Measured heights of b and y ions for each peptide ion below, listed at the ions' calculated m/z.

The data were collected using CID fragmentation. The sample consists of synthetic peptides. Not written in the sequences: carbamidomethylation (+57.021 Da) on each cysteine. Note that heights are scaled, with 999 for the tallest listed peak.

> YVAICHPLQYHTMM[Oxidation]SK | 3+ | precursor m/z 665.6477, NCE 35
	866.902	999 (y14++)
	774.841	220 (y12++)
	831.383	160 (y13++)
	626.297	70 (y10++)
	263.139	60 (b2+)
	694.826	60 (y11++)
	334.176	40 (b3+)
	916.436	40 (y15++)
	613.268	20 (y5+)
	744.350	20 (b6+)
	750.327	20 (y6+)
	1251.586	20 (y10+)
	375.667	10 (y6++)
	691.837	10 (b11++)

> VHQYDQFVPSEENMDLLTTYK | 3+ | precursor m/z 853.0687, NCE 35
	771.342	999 (b6+)
	1017.479	509 (b8+)
	918.410	120 (b7+)
	1540.720	120 (y13+)
	1023.467	110 (b17++)
	512.271	70 (y4+)
	820.398	60 (y14++)
	509.243	50 (b8++)
	1073.991	50 (b18++)
	1098.550	40 (y9+)
	625.356	30 (y5+)
	738.440	30 (y6+)
	966.925	30 (b16++)
	1227.593	30 (y10+)
	411.224	20 (y3+)
	459.709	20 (b7++)
	787.350	20 (b13++)
	910.383	20 (b15++)
	957.961	20 (y16++)
	984.507	20 (y8+)
	1015.475	20 (y17++)
	1124.515	20 (b19++)
	1206.047	20 (b20++)
	643.283	10 (b5+)
	665.807	10 (b11++)
	730.328	10 (b12++)

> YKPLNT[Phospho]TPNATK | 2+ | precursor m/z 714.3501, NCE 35
	1136.535	999 (y10+)
	568.771	509 (y10++)
	530.293	400 (y5+)
	292.166	290 (b2+)
	926.398	100 (y8+)
	632.818	70 (y11++)
	1039.482	70 (y9+)
	520.245	60 (y9++)
	898.407	60 (b7+)
	812.355	50 (y7+)
	616.345	40 (b5+)
	498.234	30 (b8++)
	1281.588	30 (b11+)
	248.160	20 (y2+)
	502.302	20 (b4+)
	1180.540	20 (b10+)
	319.198	10 (y3+)
	631.341	10 (y6+)
	641.297	10 (b11++)
	995.460	10 (b8+)
	1109.503	10 (b9+)
	1264.630	10 (y11+)

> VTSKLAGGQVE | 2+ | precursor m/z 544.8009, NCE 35
	600.372	999 (b6+)
	842.473	759 (b9+)
	489.230	699 (y5+)
	471.274	659 (b10++)
	888.479	629 (y9+)
	941.541	450 (b10+)
	247.129	320 (y2+)
	657.393	300 (b7+)
	421.740	260 (b9++)
	529.334	220 (b5+)
	201.123	160 (b2+)
	432.209	160 (y4+)
	560.267	160 (y6+)
	495.267	140 (y10++)
	416.250	110 (b4+)
	673.352	100 (y7+)
	444.743	80 (y9++)
	714.414	80 (b8+)
	801.446	60 (y8+)
	375.187	40 (y3+)
	989.526	40 (y10+)
	357.711	10 (b8++)